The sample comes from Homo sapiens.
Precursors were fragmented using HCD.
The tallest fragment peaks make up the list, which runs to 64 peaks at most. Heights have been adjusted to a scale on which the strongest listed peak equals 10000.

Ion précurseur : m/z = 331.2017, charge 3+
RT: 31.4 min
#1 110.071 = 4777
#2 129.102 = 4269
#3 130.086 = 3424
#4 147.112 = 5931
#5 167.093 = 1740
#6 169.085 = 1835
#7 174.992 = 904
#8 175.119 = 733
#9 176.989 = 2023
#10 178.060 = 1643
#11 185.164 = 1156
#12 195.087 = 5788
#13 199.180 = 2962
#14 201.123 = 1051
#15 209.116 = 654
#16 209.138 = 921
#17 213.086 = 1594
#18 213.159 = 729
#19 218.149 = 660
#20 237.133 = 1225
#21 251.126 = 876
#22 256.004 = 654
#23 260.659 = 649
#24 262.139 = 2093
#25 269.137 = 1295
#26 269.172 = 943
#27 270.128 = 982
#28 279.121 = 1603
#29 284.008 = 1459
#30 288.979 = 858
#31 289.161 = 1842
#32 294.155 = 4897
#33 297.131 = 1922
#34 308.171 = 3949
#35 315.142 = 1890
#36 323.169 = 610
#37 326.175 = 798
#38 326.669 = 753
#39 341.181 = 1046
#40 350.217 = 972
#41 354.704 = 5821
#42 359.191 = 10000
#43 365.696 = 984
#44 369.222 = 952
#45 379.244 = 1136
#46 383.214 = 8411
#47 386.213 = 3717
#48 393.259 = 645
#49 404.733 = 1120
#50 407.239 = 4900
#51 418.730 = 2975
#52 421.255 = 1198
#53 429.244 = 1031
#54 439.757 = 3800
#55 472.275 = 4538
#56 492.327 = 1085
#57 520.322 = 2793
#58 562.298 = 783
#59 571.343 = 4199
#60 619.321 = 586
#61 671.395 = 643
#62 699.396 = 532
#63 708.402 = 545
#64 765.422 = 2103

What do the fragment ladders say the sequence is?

The precursor appears at m/z 331.2017 with charge 3+; its neutral mass is 990.583 Da.

y ions: C-terminus first, starting mass water plus a proton (19.018):
y1 147.112: +128.094 = K
y2 262.139: +115.027 = D
y3 359.191: +97.052 = P
y4 472.275: +113.084 = L/I
y5 571.343: +99.068 = V
y6 708.402: +137.059 = H
y7 765.422: +57.020 = G
The gap from the last y ion to the whole peptide (MH+) is 226.17, which corresponds to maybe L/I + L/I

b ions, from the N-terminus, starting at a proton (1.007):
b ion 421.255: +420.248 = a gap (residues unknown)
b ion 520.322: +99.067 = V

Combined: {226.17}GHVLPDK. These steps give only the mass of each gap. L is written for L/I.

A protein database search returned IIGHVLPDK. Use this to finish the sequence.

- II: calculated 226.168, observed 226.17
Its calculated mass is 990.586 Da, and the precursor gives 990.583.

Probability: 99%
Peaks accounted for:
359.191,y3
383.214,y7(2+)
147.112,y1
354.704,y6(2+)
195.087,GH internal
407.239,IGHV internal
294.155,GHV internal
110.071,H immonium
472.275,y4
129.102,y1-18
571.343,y5
308.171,IGH internal
439.757,y8(2+)
130.086,y1-17
199.180,a2
520.322,b5
765.422,y7
262.139,y2
167.093,GH-28 internal
213.086,PD internal
237.133,HV internal
421.255,b4
185.164,VL-28 internal
492.327,a5
341.181,y3-18
350.217,HVL internal
209.138,HV-28 internal
213.159,VL internal
393.259,a4
708.402,y6